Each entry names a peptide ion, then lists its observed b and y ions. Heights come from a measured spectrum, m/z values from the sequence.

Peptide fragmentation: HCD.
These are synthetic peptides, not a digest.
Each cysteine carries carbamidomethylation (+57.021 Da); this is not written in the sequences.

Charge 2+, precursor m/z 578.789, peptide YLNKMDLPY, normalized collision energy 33
  182.081	9 y1
  277.155	8 b2
  279.134	100 y2
  383.184	2 b6++
  391.198	3 b3
  392.218	1 y3
  439.726	1 b7++
  488.252	6 b8++
  497.257	1 y8++
  519.293	3 b4
  650.333	4 b5
  765.360	16 b6
  766.380	6 y6
  878.444	19 b7
  880.423	5 y7
  993.507	1 y8

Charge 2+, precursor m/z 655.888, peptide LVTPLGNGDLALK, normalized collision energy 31
  147.113	28 y1
  213.160	71 b2
  260.197	10 y2
  314.207	25 b3
  331.234	5 y3
  444.318	12 y4
  499.287	100 y10++
  549.811	66 y11++
  616.366	4 y6
  730.409	8 y7
  787.431	38 y8
  900.515	18 y9
  997.568	59 y10
  1098.615	20 y11

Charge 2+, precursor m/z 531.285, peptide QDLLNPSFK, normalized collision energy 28
  147.113	11 y1
  244.093	21 b2
  294.181	12 y2
  353.200	2 y6++
  357.177	14 b3
  381.213	7 y3
  409.742	4 y7++
  470.261	2 b4
  478.266	100 y4
  584.304	2 b5
  592.309	77 y5
  705.393	47 y6
  818.477	34 y7
  915.457	1 b8
  933.504	16 y8

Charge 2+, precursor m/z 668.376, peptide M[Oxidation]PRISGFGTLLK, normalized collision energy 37
  147.113	100 y1
  245.095	2 b2
  260.197	71 y2
  329.671	2 b6++
  373.281	10 y3
  401.197	4 b3
  403.205	5 b7++
  431.716	15 b8++
  474.329	4 y4
  482.239	14 b9++
  514.281	3 b4
  531.350	3 y5
  594.859	5 y11++
  601.313	5 b5
  658.334	23 b6
  678.419	1 y6
  735.440	2 y7
  805.403	18 b7
  822.472	7 y8
  862.424	40 b8
  963.472	79 b9
  1076.556	41 b10
  1189.640	10 b11

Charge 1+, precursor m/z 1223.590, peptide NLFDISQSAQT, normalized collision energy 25
  228.134	23 b2
  248.124	18 y2
  319.161	6 y3
  375.203	23 b3
  406.193	13 y4
  490.230	100 b4
  534.252	40 y5
  603.314	96 b5
  621.284	88 y6
  690.346	39 b6
  734.368	15 y7
  818.404	51 b7
  849.395	9 y8
  905.436	83 b8
  976.473	66 b9
  996.463	15 y9
  1104.532	75 b10

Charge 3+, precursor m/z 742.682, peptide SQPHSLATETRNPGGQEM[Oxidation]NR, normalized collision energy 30
  216.098	43 b2
  436.197	2 y3
  450.210	8 b4
  537.242	3 b5
  638.297	23 y11++
  650.326	10 b6
  702.818	3 y12++
  753.342	15 y13++
  788.860	25 y14++
  845.402	28 y15++
  888.918	96 y16++
  904.394	3 y8
  951.453	3 b9
  957.448	22 y17++
  1005.974	100 y18++

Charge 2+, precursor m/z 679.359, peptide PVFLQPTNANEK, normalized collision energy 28
  147.113	10 y1
  197.128	39 b2
  276.155	3 y2
  344.197	37 b3
  457.281	15 b4
  575.278	4 y5
  581.299	3 y10++
  585.340	23 b5
  676.326	4 y6
  773.379	100 y7
  901.437	23 y8
  968.520	6 b9
  1014.521	22 y9
  1161.590	37 y10
  1260.658	5 y11

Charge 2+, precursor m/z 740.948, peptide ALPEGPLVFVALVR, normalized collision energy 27
  175.119	1 y1
  185.128	2 b2
  411.224	1 b4
  468.245	1 b5
  507.329	1 y9++
  535.840	2 y10++
  557.377	1 y5
  565.298	1 b6
  648.887	100 y12++
  704.445	9 y6
  705.429	4 y13++
  803.514	3 y7
  916.598	1 y8
  1013.651	7 y9
  1070.672	16 y10
  1199.715	3 y11
  1296.767	6 y12

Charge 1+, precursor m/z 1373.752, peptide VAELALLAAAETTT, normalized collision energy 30
  171.113	4 b2
  221.113	1 y2
  300.155	13 b3
  413.239	15 b4
  484.277	62 b5
  522.241	1 y5
  597.361	100 b6
  710.445	48 b7
  777.399	1 y8
  781.482	56 b8
  852.519	44 b9
  923.556	15 b10
  1052.599	3 b11

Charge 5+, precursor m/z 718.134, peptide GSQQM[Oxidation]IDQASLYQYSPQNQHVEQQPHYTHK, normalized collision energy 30
  147.113	11 y1
  284.172	6 y2
  385.219	11 y3
  391.701	4 y6++
  401.178	3 b4
  548.213	13 b5
  548.283	4 y4
  624.303	92 y15+++
  653.314	36 y16+++
  661.297	21 b6
  702.344	16 y11++
  707.668	16 y17+++
  776.324	11 b7
  782.394	39 y6
  804.709	4 y19+++
  823.395	18 y13++
  887.424	5 y14++
  904.383	8 b8
  935.951	100 y15++
  975.420	13 b9
  979.467	45 y16++
  1038.512	6 y8
  1060.999	54 y17++
  1062.452	11 b10
  1167.554	10 y9
  1175.536	4 b11
  1266.623	6 y10

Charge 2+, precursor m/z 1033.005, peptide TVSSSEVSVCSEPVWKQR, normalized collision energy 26
  175.119	13 y1
  303.178	15 y2
  431.272	20 y3
  591.262	12 b6
  617.352	24 y4
  737.877	14 y12++
  813.473	80 y6
  845.914	11 y14++
  889.431	17 y15++
  932.947	100 y16++
  1029.548	44 y8
  1189.578	78 y9
  1288.647	19 y10
  1375.679	77 y11
  1474.747	38 y12